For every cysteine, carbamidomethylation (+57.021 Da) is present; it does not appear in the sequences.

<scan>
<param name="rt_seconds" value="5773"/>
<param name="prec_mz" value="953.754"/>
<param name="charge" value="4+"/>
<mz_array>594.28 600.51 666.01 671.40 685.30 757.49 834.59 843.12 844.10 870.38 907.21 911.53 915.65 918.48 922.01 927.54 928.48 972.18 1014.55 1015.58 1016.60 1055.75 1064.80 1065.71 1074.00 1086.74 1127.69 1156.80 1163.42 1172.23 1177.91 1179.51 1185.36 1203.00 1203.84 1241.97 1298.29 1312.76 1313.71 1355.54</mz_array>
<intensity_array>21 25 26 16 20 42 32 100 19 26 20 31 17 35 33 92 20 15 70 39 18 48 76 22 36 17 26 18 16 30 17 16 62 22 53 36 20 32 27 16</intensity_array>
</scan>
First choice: QLTIFNSQATIIIGGKEQGQPFQGQLSGLYYNGLK 90%
Molecular formula: C173H271N45O52
Theoretical neutral mass: 3810.9945 Da
Bond coverage: 14 of 34
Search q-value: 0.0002
Precursor neutral mass: 3810.987 Da
Order not fixed by the main ion series: Q1-I11, G15-Q18, P21-Q23, G24-Q25, Y31-K35
Matched peaks: 843.12: y15^2, 927.54: y8, 1064.80: b20^2, 1014.55: y9, 1185.36: y22^2, 757.49: y6, 1015.58: y9 13C, 1241.97: y23^2, 1312.76: y12, 870.38: y7, 666.01: b12^2, 1127.69: y10, 594.28: y5, 928.48: y8 13C, 907.21: y16^2, 1298.29: y24^2, 1156.80: y21^2, 1177.91: b22-H2O^2, 972.18: b18^2

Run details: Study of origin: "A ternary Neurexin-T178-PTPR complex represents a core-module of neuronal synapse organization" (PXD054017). Species in the dataset: Mus musculus and Rattus norvegicus. Conditions of this sample: material: brain membrane fraction; treatment: affinity purification with anti-NRX1-3; method: Orbitrap Elite, CID top10. Protease: trypsin. The fragments were produced by CID. MS2 resolution: low (0.5 m/z tolerance).